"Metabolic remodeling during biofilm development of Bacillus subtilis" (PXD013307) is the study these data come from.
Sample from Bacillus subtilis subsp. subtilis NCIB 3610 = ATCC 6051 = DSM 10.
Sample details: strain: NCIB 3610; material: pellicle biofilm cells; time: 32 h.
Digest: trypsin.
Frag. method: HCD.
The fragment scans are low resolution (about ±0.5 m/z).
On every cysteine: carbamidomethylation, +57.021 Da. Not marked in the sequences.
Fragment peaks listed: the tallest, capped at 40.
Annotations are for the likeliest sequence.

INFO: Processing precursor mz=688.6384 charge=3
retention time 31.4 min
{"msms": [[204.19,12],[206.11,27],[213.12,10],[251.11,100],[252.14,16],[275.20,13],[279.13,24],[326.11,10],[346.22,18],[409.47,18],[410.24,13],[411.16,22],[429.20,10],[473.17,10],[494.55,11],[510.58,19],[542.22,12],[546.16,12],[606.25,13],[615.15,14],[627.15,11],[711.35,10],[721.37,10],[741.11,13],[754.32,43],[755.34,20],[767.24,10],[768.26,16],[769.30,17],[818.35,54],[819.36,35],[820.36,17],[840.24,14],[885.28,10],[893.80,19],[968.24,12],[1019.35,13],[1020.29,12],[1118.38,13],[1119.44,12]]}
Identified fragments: 204.19 y2 +GK, 275.20 y3 +A, 346.22 y4 +A, 606.25 y6 +LM[+15.9949], 721.37 y7 +D, 818.35 y8 +P, 893.80 y16++, 279.13 b2 +MF, 1019.35 b8, 1118.38 b9 +V, 251.11 a2, 819.36 y8 13C
Leading candidate: MFACEHENVQPDLM[+15.9949]AAGK
Certainty: confident
Formula: C86H134N24O29S3 | Error: +1.1 ppm | Cleavages seen: 9 of 17 | Organism: Bacillus subtilis | Precursor neutral mass: 2062.893 Da